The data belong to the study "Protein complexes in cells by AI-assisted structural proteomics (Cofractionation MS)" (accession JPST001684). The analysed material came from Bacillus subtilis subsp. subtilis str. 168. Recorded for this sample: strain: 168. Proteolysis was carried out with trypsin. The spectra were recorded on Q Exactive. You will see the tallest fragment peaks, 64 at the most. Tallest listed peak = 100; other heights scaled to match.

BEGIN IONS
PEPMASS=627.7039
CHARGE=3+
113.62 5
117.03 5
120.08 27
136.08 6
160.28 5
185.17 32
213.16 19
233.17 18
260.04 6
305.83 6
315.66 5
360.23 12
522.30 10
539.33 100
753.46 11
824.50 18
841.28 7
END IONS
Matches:
#1 VLFIATANNLATIPGPLR	90%
Modified residues: none
Share of listed intensity explained: 78%
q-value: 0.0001
Protein match: Lon protease 1 (lon1, P37945)
Organism: Bacillus subtilis
Observed mass: 1880.090 Da
Annotated peaks: imm(F) 120.08, a2 185.17, b2 213.16, b3 360.23, y5-NH3 522.30, y5 539.33, y7 753.46, y8 824.50